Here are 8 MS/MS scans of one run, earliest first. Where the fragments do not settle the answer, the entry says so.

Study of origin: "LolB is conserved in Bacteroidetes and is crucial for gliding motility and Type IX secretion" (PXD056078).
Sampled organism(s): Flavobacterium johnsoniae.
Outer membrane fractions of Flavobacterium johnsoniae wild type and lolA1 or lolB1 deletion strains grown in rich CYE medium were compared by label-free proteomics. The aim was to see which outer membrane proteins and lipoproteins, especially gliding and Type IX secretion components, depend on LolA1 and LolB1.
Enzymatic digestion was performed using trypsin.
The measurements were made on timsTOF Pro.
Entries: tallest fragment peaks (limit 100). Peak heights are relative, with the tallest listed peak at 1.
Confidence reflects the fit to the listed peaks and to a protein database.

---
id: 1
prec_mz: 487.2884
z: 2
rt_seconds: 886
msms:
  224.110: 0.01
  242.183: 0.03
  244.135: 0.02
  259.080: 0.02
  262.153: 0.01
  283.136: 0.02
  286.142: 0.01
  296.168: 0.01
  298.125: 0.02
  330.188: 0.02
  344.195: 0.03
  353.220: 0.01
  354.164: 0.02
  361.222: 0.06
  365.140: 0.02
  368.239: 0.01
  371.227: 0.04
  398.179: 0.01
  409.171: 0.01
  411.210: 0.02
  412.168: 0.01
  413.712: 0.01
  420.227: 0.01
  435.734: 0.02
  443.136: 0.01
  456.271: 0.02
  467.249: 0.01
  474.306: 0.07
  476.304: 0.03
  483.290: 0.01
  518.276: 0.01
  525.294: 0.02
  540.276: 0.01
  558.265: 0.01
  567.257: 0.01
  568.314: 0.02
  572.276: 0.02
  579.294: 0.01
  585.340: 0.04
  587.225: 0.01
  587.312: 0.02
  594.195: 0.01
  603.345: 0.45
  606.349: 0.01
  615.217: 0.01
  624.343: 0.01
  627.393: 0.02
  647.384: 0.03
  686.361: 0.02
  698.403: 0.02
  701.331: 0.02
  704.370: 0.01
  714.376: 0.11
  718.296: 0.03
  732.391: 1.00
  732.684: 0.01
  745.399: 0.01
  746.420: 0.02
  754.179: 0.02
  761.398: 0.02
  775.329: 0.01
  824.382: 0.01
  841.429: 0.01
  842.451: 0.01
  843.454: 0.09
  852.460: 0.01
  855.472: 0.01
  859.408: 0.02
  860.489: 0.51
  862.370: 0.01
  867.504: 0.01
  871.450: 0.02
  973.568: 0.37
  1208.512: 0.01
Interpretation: LKEEIVSR
Probability: 99%
Peak labels: 262.153 = y2, 361.222 = y3, 474.306 = y4, 603.345 = y5, 732.391 = y6, 860.489 = y7, 242.183 = b2, 371.227 = b3, 344.195 = y3-17, 585.340 = y5-18, 714.376 = y6-18, 843.454 = y7-17, 353.220 = b3-18, 973.568 = precursor

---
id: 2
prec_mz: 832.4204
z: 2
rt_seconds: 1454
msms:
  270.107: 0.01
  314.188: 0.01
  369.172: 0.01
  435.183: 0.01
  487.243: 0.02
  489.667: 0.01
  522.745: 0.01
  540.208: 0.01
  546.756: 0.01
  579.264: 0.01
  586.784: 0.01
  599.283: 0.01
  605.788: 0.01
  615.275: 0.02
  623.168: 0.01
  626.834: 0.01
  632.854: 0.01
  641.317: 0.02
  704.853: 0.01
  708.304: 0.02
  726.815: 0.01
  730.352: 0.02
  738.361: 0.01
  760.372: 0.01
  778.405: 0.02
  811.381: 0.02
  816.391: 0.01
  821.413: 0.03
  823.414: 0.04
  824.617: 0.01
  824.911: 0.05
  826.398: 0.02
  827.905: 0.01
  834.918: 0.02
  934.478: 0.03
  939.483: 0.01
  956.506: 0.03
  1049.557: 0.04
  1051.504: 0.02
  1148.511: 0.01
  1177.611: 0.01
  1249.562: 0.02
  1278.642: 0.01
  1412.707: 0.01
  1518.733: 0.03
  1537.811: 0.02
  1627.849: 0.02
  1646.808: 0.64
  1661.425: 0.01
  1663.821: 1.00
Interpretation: QKETQDLLNSC[Carbamidomethyl]TVK
Probability: 90%
Peak labels: 821.413 = y7, 1177.611 = y10, 1278.642 = y11, 487.243 = b4, 956.506 = b8, 1518.733 = y13-17, 369.172 = b3-17, 826.398 = b7-17, 939.483 = b8-17, 823.414 = precursor-18^2

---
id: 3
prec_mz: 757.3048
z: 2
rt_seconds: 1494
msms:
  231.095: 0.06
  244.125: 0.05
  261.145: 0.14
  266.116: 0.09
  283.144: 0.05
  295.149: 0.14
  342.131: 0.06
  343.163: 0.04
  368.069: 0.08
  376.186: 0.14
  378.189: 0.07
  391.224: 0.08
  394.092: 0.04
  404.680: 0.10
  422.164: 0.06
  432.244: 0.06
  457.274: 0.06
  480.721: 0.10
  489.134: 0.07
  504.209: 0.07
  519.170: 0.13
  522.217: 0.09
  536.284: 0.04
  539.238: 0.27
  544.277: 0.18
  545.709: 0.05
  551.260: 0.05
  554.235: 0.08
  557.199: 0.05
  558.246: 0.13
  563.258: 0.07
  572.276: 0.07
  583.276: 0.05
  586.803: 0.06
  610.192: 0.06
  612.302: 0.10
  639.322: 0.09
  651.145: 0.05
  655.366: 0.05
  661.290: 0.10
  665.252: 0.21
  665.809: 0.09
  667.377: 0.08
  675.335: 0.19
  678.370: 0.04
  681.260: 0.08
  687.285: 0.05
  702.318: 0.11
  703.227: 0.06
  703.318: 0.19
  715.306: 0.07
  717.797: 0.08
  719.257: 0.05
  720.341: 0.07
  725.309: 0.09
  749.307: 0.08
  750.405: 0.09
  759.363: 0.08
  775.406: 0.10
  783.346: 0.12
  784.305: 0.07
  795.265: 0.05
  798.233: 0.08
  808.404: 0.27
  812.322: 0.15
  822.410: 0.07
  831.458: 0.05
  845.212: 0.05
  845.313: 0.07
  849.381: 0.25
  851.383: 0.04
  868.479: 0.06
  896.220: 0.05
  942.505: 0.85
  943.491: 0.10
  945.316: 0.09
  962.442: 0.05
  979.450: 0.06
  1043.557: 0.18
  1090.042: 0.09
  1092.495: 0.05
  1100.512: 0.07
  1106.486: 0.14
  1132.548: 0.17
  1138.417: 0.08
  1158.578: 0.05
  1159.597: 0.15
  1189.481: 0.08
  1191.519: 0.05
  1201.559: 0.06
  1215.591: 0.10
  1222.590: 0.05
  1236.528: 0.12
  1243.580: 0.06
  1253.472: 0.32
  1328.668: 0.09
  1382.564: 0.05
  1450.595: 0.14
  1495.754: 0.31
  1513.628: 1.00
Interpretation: MEM[Oxidation]EQFYYDNK
Probability: 80%
Lower-ranked matches: M[Oxidation]EMEQFYYDNK, 10%
Peak labels (first sequence): 376.186 = y3, 539.238 = y4, 702.318 = y5, 849.381 = y6, 1106.486 = y8, 1382.564 = y10, 1138.417 = b8, 1253.472 = b9, 244.125 = y2-17, 522.217 = y4-17, 519.170 = b4-18, 795.265 = b6-17, 725.309 = precursor-64^2

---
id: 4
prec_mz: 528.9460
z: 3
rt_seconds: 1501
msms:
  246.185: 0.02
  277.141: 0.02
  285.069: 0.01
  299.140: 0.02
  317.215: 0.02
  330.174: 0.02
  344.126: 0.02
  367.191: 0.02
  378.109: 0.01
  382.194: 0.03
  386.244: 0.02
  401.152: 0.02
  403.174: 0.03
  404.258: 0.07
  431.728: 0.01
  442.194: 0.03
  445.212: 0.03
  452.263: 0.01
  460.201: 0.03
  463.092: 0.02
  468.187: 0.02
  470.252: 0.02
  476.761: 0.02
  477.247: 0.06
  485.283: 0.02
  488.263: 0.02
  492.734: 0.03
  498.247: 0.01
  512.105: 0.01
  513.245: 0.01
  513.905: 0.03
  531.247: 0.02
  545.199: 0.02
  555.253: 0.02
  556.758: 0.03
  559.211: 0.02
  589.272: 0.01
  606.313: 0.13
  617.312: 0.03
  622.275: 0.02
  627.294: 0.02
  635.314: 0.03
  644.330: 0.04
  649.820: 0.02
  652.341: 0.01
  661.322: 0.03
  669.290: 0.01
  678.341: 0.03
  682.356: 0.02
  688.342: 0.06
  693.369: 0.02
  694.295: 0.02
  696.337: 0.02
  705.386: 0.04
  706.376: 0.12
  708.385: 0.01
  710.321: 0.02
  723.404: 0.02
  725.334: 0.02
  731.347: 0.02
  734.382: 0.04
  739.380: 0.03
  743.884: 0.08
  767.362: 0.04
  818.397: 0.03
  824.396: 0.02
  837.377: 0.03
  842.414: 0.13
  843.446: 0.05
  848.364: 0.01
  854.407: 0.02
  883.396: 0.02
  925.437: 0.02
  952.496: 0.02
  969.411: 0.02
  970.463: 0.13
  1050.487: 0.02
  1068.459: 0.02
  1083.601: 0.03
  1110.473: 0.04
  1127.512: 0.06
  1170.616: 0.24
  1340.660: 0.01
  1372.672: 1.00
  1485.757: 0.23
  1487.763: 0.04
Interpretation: VLSDSIQHVSDSAVK
Probability: 99%
Peak labels: 246.185 = y2, 317.215 = y3, 404.258 = y4, 606.313 = y6, 705.386 = y7, 1083.601 = y10, 1170.616 = y11, 1372.672 = y13, 1485.757 = y14, 386.244 = y4-18, 589.272 = y6-17, 688.342 = y7-17, 952.496 = y9-18, 477.247 = y9-17^2, 678.341 = y13-17^2, 734.382 = y14-18^2, 431.728 = b8-18^2, 661.322 = b13-18^2

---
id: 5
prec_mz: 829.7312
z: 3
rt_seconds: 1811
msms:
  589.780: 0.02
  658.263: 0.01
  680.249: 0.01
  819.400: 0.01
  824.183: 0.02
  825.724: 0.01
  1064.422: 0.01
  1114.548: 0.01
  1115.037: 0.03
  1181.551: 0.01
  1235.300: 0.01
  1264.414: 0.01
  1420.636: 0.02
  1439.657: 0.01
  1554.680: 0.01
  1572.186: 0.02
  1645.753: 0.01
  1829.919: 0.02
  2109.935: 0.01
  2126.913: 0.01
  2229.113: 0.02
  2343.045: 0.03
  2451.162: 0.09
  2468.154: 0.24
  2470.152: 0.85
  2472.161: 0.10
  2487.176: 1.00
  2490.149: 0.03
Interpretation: QMGGHFVTHSLNEDGSWKDLTK
Probability: 60%
Lower-ranked matches: something unlisted, 40%
Peak labels: 589.780 = y10^2, 1829.919 = y16, 1114.548 = y20^2, 2126.913 = b19, 1420.636 = b13-18, 2109.935 = b19-17, 2487.176 = precursor

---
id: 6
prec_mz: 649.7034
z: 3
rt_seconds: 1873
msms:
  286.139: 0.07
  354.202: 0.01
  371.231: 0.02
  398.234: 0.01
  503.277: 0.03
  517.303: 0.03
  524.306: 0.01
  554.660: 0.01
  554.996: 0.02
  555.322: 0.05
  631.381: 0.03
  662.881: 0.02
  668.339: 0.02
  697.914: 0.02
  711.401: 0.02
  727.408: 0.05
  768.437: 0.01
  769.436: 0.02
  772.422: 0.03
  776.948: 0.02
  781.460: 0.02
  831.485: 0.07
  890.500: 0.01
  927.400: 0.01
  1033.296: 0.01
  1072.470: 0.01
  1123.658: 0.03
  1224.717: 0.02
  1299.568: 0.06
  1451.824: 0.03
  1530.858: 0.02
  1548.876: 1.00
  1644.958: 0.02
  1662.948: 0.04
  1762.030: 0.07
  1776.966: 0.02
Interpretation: GEVLPGATVEIIHKPTGTK
Probability: 90%
Peak labels: 503.277 = y5, 631.381 = y6, 768.437 = y7, 1123.658 = y10, 697.914 = y13^2, 1451.824 = y14, 1548.876 = y15, 831.485 = y16^2, 554.660 = y16^3, 286.139 = b3, 1530.858 = y15-18, 1644.958 = y16-17, 554.996 = y16^3 iso1

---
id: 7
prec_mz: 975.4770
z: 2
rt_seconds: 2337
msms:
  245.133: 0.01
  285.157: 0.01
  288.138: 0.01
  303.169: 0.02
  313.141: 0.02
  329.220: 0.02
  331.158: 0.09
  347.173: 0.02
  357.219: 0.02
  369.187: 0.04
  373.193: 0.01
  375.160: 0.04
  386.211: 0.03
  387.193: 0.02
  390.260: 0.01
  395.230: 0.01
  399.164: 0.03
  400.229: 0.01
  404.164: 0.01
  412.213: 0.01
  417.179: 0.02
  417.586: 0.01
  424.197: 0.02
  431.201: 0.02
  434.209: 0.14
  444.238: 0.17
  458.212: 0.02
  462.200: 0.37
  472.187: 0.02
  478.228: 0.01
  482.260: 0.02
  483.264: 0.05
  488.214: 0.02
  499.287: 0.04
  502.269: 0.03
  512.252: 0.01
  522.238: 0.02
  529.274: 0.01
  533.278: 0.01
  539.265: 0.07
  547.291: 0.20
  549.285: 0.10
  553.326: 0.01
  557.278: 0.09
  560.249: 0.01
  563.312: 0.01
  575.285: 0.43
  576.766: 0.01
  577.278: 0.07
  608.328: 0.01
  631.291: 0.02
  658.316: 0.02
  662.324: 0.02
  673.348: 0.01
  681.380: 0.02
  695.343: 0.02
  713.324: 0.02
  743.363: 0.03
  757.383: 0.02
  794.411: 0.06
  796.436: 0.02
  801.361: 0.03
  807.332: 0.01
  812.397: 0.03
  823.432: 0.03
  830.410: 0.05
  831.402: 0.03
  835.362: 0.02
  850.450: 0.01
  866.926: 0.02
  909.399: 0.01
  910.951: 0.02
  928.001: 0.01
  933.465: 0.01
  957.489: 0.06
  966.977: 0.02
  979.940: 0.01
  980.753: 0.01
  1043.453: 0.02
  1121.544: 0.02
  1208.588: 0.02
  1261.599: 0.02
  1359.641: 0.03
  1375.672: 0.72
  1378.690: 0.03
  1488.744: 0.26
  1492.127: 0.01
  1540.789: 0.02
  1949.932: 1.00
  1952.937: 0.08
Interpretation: MSSGVIPASYYNQYTIR
Probability: 90%
Peak labels: 794.411 = y6, 957.489 = y7, 1375.672 = y11, 1488.744 = y12, 462.200 = b5, 575.285 = b6, 743.363 = b8, 830.410 = b9, 1261.599 = y10-17, 631.291 = y10-17^2, 557.278 = b6-18, 812.397 = b9-18, 434.209 = a5, 547.291 = a6, 966.977 = precursor-17^2, 1949.932 = precursor, 331.158 = internal SSGV

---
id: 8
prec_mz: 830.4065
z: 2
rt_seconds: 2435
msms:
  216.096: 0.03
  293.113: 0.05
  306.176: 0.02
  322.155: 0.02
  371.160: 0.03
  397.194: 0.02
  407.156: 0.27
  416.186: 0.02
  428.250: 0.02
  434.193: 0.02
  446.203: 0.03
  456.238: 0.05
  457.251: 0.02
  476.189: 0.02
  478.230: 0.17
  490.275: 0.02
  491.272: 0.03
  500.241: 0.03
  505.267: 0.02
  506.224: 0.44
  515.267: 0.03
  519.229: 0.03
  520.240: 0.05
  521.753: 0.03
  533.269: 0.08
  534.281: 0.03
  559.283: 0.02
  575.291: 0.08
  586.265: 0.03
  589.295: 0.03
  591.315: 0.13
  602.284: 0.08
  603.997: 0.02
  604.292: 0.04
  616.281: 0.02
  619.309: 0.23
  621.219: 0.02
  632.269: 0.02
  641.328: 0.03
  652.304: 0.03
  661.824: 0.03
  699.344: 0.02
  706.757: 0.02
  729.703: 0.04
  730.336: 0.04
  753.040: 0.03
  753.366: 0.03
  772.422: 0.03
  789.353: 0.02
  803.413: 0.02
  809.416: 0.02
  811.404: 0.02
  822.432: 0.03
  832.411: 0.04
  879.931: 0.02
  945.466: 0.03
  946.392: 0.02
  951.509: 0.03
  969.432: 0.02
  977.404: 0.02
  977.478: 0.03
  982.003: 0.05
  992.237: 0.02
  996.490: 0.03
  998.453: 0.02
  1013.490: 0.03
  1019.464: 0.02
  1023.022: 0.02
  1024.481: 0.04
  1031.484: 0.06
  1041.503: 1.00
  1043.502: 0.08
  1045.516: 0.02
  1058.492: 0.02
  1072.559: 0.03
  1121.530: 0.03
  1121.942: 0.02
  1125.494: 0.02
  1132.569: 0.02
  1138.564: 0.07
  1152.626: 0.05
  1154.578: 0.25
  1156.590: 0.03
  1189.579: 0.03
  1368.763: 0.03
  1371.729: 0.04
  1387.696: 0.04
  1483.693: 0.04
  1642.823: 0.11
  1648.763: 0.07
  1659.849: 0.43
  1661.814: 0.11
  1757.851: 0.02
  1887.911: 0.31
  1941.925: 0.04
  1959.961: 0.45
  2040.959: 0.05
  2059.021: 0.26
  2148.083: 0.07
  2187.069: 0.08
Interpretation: YENVIPTINDYYR
Probability: 90%
Peak labels: 1041.503 = y8, 1154.578 = y9, 293.113 = b2, 407.156 = b3, 506.224 = b4, 619.309 = b5, 1024.481 = y8-17, 602.284 = b5-17, 478.230 = a4, 591.315 = a5